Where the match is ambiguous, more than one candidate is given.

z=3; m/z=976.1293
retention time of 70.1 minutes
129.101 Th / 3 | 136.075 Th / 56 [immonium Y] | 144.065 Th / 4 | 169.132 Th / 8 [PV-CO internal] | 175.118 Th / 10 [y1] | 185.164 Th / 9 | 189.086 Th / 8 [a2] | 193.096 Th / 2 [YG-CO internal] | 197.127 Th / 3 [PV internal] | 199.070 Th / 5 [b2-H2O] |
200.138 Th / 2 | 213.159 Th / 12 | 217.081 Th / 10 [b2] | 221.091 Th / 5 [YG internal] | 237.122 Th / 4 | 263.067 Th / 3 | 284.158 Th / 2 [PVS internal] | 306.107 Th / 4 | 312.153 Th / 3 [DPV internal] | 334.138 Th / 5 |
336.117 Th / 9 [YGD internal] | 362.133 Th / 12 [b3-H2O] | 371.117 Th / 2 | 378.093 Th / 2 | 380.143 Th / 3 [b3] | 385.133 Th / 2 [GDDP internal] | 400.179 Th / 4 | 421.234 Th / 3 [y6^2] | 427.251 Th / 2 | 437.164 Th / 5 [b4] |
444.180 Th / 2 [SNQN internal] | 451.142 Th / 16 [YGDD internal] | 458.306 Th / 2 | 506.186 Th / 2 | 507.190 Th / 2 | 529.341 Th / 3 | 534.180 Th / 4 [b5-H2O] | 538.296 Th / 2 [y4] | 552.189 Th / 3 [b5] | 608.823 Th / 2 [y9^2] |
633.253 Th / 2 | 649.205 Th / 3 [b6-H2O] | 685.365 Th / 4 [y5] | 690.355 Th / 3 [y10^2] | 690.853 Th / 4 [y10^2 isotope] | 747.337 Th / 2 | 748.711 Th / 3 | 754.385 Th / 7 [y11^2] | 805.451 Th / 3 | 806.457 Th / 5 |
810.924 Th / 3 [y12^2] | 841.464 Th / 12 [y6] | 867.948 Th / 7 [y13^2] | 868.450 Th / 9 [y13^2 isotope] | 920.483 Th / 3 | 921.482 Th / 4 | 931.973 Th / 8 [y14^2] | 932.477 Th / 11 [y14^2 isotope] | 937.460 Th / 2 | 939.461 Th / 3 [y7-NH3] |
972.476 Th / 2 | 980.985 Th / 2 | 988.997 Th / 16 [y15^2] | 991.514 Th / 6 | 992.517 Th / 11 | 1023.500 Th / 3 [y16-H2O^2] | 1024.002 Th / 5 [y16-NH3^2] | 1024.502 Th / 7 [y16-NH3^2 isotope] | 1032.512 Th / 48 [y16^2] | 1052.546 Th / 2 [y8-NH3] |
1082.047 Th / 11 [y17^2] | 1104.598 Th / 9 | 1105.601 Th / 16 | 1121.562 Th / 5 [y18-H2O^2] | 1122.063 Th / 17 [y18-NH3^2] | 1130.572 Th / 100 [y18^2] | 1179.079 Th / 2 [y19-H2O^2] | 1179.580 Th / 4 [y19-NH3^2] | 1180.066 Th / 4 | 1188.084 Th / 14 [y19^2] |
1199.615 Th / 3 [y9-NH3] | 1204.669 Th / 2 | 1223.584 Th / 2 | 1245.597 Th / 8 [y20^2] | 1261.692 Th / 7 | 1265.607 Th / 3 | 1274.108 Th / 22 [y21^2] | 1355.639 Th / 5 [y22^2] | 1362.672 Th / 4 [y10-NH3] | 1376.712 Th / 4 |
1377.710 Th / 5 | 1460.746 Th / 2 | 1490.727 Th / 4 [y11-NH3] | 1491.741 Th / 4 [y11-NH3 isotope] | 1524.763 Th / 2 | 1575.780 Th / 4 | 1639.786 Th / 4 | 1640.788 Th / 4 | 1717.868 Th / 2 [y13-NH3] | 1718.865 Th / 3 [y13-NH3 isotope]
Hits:
- DTYGDDPVSNQNIQYFLDRFYLSR (prob. 99%)
Modified residues: none; Matched intensity: 75%; Protein: [Pyruvate dehydrogenase (acetyl-transferring)] kinase isozyme 2, mitochondrial (PDK2, Q15119); Location: 139-162; Species: Homo sapiens; Precursor neutral mass: 2925.366 Da

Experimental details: Origin (species): Homo sapiens. Recorded for this sample: clinical group: histologically normal; time: fetal; material: heart; extract: basic reversed-phase peptide fractionation; method: basic reversed-phase fractionation, LTQ Orbitrap Elite; fraction: 19. Protease: trypsin. Fragmentation used: HCD.